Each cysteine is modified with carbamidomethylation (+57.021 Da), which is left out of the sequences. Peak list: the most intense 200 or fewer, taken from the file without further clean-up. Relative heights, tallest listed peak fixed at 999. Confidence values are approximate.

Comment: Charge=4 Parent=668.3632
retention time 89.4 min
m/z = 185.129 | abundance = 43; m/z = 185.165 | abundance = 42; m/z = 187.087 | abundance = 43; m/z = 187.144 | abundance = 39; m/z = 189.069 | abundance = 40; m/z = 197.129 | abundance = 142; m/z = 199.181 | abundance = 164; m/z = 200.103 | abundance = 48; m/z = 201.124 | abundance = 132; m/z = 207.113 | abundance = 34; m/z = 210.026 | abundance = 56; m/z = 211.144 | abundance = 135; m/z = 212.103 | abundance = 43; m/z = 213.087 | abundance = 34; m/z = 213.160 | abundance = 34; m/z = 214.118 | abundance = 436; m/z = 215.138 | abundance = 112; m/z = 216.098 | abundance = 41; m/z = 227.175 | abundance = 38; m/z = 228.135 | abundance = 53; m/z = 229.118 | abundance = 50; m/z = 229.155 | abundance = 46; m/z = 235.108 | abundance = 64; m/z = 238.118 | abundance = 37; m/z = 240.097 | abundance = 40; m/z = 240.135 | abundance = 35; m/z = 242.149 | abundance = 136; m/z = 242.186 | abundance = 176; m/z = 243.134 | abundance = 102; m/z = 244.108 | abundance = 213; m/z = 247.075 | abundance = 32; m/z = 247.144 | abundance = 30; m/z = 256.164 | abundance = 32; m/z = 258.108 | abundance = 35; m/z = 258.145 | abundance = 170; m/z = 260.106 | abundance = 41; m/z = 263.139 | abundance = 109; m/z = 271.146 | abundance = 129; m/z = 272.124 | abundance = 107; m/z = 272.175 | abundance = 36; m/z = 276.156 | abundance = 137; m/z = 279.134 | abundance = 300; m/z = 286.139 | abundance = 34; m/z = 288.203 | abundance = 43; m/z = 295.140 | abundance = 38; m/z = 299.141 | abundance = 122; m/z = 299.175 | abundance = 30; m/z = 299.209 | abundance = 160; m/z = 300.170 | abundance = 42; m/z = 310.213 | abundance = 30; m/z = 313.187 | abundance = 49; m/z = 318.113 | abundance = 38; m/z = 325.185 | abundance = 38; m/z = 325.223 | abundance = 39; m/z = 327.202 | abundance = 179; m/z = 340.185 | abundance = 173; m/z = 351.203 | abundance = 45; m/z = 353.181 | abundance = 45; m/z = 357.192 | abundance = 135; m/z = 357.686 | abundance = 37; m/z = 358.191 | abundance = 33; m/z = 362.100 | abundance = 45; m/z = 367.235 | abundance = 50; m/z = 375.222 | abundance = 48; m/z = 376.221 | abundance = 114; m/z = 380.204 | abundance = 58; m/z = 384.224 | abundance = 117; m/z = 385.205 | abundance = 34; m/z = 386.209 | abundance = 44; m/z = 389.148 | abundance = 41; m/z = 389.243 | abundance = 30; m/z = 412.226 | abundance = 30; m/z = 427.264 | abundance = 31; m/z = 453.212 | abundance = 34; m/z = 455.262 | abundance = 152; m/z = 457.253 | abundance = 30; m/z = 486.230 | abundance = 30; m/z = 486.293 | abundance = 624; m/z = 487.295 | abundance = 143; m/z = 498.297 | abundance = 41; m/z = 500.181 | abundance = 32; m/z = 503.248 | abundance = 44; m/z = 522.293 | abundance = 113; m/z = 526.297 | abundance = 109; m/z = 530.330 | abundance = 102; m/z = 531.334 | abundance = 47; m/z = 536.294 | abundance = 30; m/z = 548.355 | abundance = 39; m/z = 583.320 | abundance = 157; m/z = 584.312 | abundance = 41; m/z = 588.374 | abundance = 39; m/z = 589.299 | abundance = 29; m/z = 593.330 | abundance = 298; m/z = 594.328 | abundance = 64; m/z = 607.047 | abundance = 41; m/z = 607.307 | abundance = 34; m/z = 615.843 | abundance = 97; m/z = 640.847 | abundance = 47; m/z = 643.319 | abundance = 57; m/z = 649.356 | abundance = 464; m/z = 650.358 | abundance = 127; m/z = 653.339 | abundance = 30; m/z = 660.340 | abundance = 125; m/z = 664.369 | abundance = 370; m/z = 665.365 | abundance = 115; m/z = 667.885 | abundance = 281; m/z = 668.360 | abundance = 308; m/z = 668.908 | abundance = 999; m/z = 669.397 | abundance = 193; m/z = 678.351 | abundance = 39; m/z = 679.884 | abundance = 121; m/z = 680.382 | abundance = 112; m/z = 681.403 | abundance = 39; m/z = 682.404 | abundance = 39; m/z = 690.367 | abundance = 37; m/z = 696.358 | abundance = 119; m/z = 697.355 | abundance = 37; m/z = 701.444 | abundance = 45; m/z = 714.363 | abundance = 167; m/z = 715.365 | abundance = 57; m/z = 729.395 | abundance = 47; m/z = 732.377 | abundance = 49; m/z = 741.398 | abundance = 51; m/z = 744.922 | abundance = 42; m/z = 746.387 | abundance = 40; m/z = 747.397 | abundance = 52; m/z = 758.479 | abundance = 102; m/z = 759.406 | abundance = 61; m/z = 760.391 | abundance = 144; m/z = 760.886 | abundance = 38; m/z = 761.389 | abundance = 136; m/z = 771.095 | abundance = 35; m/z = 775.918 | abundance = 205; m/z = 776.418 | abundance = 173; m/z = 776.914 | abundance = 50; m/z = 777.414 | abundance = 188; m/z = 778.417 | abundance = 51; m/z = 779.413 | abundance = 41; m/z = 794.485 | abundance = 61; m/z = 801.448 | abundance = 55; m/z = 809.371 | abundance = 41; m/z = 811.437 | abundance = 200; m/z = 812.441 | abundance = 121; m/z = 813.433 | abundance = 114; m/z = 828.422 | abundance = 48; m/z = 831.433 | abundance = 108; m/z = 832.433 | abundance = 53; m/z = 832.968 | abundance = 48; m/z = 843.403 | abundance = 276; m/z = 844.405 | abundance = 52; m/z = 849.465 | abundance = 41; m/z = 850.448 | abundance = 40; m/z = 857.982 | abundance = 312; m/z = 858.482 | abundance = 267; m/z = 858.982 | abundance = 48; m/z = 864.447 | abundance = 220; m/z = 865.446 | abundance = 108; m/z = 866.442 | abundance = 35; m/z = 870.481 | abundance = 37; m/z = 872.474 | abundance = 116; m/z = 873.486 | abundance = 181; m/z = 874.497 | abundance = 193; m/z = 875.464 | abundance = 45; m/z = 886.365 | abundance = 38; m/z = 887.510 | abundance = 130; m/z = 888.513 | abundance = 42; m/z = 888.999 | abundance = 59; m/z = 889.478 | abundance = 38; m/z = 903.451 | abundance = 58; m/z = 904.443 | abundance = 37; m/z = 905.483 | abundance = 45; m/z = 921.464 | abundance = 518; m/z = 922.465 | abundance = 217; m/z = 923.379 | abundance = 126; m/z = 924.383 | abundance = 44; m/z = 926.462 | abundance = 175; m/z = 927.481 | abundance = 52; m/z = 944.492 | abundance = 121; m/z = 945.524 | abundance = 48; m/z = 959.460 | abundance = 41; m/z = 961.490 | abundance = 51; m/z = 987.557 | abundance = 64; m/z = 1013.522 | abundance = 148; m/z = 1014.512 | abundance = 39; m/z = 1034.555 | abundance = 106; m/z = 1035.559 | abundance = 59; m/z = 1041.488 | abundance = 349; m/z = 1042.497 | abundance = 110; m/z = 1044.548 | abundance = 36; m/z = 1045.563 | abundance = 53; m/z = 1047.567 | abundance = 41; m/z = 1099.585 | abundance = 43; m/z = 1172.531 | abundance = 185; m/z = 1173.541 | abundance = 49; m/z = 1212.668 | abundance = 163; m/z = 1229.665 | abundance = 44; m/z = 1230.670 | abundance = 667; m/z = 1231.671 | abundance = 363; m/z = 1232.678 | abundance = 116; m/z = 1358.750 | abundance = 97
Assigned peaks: 276.156 y_2+; 389.243 y_3+; 486.293 y_4+; 649.356 y_5+; 325.185 y_5++; 777.414 y_6+; 864.447 y_7+; 921.464 y_8+; 1034.555 y_9+; 1230.670 y_11+; 615.843 y_11++; 679.884 y_12++; 857.982 y_15++; 214.118 b_3+; 327.202 b_4+; 455.262 b_5+; 526.297 b_6+; 583.320 b_7+; 714.363 b_8+; 843.403 b_9+; 258.145 y_2-H2O+; 759.406 y_6-H2O+; 760.391 y_6-NH3+; 380.204 y_6-H2O++; 903.451 y_8-H2O+; 904.443 y_8-NH3+; 1212.668 y_11-H2O+; 849.465 y_15-NH3++; 1099.585 y_20-H2O++; 696.358 b_8-H2O+; 299.209 a_4+; 427.264 a_5+; 668.360 parent++++; 185.129 internal AL; 185.165 internal VI-CO; 189.069 internal GM; 197.129 internal PV; 200.103 internal QA; 211.144 internal PL; 213.160 internal VI; 215.138 internal EI-CO; 216.098 internal SQ; 242.149 internal LQ; 242.186 internal LK; 243.134 internal EI; 244.108 internal GW; 256.164 internal AAL; 260.106 internal AGM; 272.175 internal WL-CO; 300.170 internal WL; 310.213 internal PVI; 313.187 internal ALQ; 318.113 internal GME; 325.223 internal KPV; 340.185 internal PLE; 357.192 internal IGW; 367.235 internal PVIG; 384.224 internal AALQ; 389.148 internal AGME; 503.248 internal YPLE; 487.295 y_4+ isotope; 650.358 y_5+ isotope; 680.382 y_12++ isotope; 715.365 b_8+ isotope; 761.389 y_6-NH3+ isotope; 778.417 y_6+ isotope; 779.413 y_6+ 2nd isotope; 844.405 b_9+ isotope; 858.482 y_15++ isotope; 858.982 y_15++ 2nd isotope; 865.446 y_7+ isotope; 866.442 y_7+ 2nd isotope; 922.465 y_8+ isotope; 1035.559 y_9+ isotope; 1231.671 y_11+ isotope; 1232.678 y_11+ 2nd isotope
What it could be: {"AAALQAGMEIGWLKPVIGSQYPLEK": "confident, 99%"}
Modified residues: none
Molecular formula: C123H196N30O34S
Source protein: Quinone oxidoreductase (CRYZ, Q08257)
Residues: 283-307
Taxon: Homo sapiens
Measured neutral mass: 2669.424 Da
Residues the ladder does not order: G11-L13, P15-V16, E24-K25

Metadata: The sample is from Homo sapiens. Recorded for this sample: material: lung tissue; clinical group: lung adenocarcinoma tumor; method: nanoLC-MS/MS, Q Exactive Plus, data-dependent, label-free. The spectra were recorded with HCD fragmentation.